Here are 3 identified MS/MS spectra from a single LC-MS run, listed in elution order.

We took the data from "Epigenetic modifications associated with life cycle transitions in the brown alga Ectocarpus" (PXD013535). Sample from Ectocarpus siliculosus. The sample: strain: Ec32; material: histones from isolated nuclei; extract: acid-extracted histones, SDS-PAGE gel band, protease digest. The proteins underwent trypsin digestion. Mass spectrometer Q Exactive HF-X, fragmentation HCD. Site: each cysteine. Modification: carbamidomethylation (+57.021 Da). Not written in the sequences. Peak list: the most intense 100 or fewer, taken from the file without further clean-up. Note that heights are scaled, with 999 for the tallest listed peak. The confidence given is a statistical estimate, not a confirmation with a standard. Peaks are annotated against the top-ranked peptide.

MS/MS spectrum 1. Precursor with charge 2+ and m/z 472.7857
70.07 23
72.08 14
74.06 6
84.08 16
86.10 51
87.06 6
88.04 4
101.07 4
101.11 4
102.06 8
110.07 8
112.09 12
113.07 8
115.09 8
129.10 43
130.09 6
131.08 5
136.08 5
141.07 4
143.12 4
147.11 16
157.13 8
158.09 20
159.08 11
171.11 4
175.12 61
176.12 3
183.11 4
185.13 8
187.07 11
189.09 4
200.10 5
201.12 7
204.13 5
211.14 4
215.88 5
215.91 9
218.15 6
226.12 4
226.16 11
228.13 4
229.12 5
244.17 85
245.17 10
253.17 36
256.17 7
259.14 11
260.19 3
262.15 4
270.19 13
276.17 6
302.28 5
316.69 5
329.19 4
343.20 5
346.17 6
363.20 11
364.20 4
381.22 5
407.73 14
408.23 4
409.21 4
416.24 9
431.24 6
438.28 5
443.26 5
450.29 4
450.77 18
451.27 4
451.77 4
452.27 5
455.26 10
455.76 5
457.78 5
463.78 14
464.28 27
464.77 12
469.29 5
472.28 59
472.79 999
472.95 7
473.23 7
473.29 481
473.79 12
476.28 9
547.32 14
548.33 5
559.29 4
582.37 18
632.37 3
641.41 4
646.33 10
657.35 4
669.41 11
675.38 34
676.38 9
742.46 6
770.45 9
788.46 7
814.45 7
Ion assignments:
| m/z | ion |
|---|---|
| 175.12 | y1 |
| 276.17 | y2 |
| 363.20 | y3 |
| 476.28 | y4 |
| 547.32 | y5 |
| 675.38 | y6 |
| 416.24 | y7++ |
| 270.19 | b2 |
| 469.29 | b4 |
| 582.37 | b5 |
| 669.41 | b6 |
| 770.45 | b7 |
| 158.09 | y1-NH3 |
| 259.14 | y2-NH3 |
| 346.17 | y3-NH3 |
| 329.19 | y6-H2O++ |
| 814.45 | y7-NH3 |
| 407.73 | y7-NH3++ |
| 253.17 | b2-NH3 |
| 381.22 | b3-NH3 |
| 641.41 | a6 |
| 742.46 | a7 |
| 463.78 | prec-H2O++ |
| 464.28 | prec-NH3++ |
| 472.79 | prec++ |
| 157.13 | internal AL-CO |
| 183.11 | internal LS-H2O |
| 185.13 | internal AL |
| 189.09 | internal ST |
| 200.10 | internal QA |
| 201.12 | internal LS |
| 74.06 | T immonium |
| 86.10 | L/I immonium |
| 101.07 | Q immonium |
| 112.09 | R-NH3 immonium |
| 176.12 | y1 13C |
| 364.20 | y3 13C |
| 408.23 | y7-NH3++ 13C |
| 473.29 | prec++ 13C |
| 473.79 | prec++ 13C2 |
| 548.33 | y5 13C |
| 676.38 | y6 13C |
Call: LRQALSTR [99%]
Chemical formula: C39H73N15O12 | Mass error: +0.6 ppm | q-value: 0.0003 | Neutral mass: 943.557 Da | Stretches of unproven order: none

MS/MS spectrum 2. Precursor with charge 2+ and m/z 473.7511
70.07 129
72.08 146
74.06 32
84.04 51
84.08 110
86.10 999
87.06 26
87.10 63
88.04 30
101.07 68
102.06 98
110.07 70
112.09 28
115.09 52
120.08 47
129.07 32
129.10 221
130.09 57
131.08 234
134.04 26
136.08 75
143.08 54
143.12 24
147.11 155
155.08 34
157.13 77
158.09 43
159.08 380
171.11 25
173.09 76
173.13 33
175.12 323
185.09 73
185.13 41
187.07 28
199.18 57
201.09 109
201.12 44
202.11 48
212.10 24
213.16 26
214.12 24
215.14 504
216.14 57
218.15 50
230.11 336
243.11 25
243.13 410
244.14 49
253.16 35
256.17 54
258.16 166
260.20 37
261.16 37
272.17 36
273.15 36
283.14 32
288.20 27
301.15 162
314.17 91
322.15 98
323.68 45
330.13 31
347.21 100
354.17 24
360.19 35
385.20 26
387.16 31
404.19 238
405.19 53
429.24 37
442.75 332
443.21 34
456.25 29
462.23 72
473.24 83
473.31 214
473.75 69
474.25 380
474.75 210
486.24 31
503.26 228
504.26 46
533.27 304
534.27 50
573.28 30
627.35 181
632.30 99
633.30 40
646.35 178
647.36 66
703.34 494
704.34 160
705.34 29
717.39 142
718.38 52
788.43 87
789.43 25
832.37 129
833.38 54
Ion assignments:
| m/z | ion |
|---|---|
| 175.12 | y1 |
| 347.21 | y3 |
| 462.23 | y4 |
| 533.27 | y5 |
| 646.35 | y6 |
| 323.68 | y6++ |
| 717.39 | y7 |
| 788.43 | y8 |
| 159.08 | b2 |
| 230.11 | b3 |
| 301.15 | b4 |
| 158.09 | y1-NH3 |
| 212.10 | b3-H2O |
| 283.14 | b4-H2O |
| 131.08 | a2 |
| 273.15 | a4 |
| 473.75 | prec++ |
| 214.12 | internal AAA |
| 256.17 | internal AAI |
| 74.06 | T immonium |
| 86.10 | L/I immonium |
| 88.04 | D immonium |
| 112.09 | R-NH3 immonium |
| 87.10 | L/I immonium 13C |
| 534.27 | y5 13C |
| 647.36 | y6 13C |
| 789.43 | y8 13C |
Call: SAAAIADTAR [99%]
Chemical formula: C38H67N13O15 | Mass error: -0.3 ppm | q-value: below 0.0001 | Neutral mass: 945.488 Da | Stretches of unproven order: S1-A2, T8-A9

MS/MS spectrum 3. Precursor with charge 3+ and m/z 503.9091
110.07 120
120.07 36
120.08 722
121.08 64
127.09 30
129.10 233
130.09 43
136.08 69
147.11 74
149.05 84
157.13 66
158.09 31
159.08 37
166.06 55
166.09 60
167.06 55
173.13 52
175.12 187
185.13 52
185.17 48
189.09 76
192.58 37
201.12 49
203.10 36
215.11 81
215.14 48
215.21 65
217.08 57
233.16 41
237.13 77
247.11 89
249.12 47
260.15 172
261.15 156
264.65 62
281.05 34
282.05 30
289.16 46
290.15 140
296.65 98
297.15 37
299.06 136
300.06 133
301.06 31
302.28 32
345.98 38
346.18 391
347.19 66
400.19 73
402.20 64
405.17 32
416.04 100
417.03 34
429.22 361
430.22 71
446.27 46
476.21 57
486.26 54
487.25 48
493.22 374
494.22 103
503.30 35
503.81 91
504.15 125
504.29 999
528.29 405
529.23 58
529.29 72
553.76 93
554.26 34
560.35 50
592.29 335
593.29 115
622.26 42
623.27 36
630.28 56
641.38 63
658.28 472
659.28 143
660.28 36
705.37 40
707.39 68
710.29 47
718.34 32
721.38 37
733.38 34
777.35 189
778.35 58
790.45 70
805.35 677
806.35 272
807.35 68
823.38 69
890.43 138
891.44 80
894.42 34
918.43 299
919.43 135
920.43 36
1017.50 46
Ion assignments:
| m/z | ion |
|---|---|
| 175.12 | y1 |
| 289.16 | y3 |
| 346.18 | y4 |
| 493.22 | y5 |
| 247.11 | y5++ |
| 592.29 | y6 |
| 296.65 | y6++ |
| 705.37 | y7 |
| 400.19 | b3 |
| 529.23 | b4 |
| 658.28 | b5 |
| 805.35 | b6 |
| 918.43 | b7 |
| 1017.50 | b8 |
| 158.09 | y1-NH3 |
| 215.11 | y2-NH3 |
| 429.22 | y5-CH4SO |
| 528.29 | y6-CH4SO |
| 264.65 | y6-CH4SO++ |
| 641.38 | y7-CH4SO |
| 630.28 | a5 |
| 777.35 | a6 |
| 890.43 | a7 |
| 120.08 | F immonium |
| 121.08 | F immonium 13C |
| 297.15 | y6++ 13C |
| 347.19 | y4 13C |
| 430.22 | y5-CH4SO 13C |
| 494.22 | y5 13C |
| 529.29 | y6-CH4SO 13C |
| 593.29 | y6 13C |
| 659.28 | b5 13C |
| 660.28 | b5 13C2 |
| 778.35 | a6 13C |
| 806.35 | b6 13C |
| 807.35 | b6 13C2 |
| 891.44 | a7 13C |
| 919.43 | b7 13C |
| 920.43 | b7 13C2 |
Call: RQDEEFIVM[Oxidation]GGGR [99%]
Chemical formula: C62H100N20O22S | Mass error: +0.9 ppm | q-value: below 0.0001 | Neutral mass: 1508.705 Da | Stretches of unproven order: R1-D3